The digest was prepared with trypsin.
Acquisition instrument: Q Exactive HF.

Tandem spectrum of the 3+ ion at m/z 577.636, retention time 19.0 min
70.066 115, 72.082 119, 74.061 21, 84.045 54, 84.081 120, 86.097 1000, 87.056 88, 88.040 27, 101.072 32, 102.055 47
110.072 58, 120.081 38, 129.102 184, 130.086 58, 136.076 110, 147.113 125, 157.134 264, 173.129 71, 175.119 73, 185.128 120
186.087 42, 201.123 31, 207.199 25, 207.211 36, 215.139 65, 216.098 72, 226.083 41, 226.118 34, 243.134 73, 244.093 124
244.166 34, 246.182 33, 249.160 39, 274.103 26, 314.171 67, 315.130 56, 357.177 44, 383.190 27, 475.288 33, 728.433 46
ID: LANELTDAADNKGTAVK
Confidence: strong, 90%
Chemical formula: C72H123N21O28
Monoisotopic mass: 1729.8846 Da
Matched intensity: 77%
Bonds covered: 4 of 16
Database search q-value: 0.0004
Precursor neutral mass: 1729.886 Da
Marked peaks: y1 at 147.11 | y1++ at 74.06 | y2 at 246.18 | y5 at 475.29 | b2 at 185.13 | y1-H2O at 129.10 | y1-NH3 at 130.09 | y4-NH3++ at 201.12 | a2 at 157.13 | internal AN at 186.09 | internal LT at 215.14 | internal NE-CO at 216.10 | internal NE-H2O at 226.08 | internal EL at 243.13 | internal NE at 244.09 | internal ANE at 315.13 | internal NEL at 357.18 | imm(V) at 72.08 | imm(E-H2O) at 84.05 | imm(K-NH3) at 84.08 | imm(L/I) at 86.10 | imm(N) at 87.06 | imm(D) at 88.04 | imm(E) at 102.06